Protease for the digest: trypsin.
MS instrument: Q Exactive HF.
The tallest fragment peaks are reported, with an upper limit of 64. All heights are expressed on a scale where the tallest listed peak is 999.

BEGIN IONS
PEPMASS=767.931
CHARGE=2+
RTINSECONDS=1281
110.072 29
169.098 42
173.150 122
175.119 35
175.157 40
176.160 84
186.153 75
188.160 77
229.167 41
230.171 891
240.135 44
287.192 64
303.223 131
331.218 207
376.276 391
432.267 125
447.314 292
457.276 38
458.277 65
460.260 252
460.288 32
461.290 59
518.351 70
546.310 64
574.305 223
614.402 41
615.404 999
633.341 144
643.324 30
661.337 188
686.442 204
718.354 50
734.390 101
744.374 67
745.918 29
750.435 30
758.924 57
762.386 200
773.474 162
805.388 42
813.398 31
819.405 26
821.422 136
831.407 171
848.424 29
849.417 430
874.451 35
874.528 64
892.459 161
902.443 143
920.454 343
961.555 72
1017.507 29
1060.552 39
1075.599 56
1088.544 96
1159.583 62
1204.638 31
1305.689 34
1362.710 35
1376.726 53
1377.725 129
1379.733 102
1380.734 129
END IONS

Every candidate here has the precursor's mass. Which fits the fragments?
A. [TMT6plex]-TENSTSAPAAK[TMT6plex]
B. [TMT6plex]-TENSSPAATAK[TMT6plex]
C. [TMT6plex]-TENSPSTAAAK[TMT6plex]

[TMT6plex]-TENSTSAPAAK[TMT6plex] (A). How many b and y ions match? 20 for A, 12 for B and 14 for C.

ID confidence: confident
Ion assignments:
376.276  y1
447.314  y2
518.351  y3
615.404  y4
686.442  y5
773.474  y6
874.528  y7
961.555  y8
1075.599  y9
1204.638  y10
331.218  b1
460.260  b2
574.305  b3
661.337  b4
762.386  b5
849.417  b6
920.454  b7
1017.507  b8
1088.544  b9
1159.583  b10
643.324  b4-H2O
744.374  b5-H2O
831.407  b6-H2O
902.443  b7-H2O
303.223  a1
432.267  a2
546.310  a3
633.341  a4
734.390  a5
821.422  a6
892.459  a7
1060.552  a9
758.924  precursor-H2O^2+
169.098  internal AP
240.135  internal APA
230.171  cleaved tag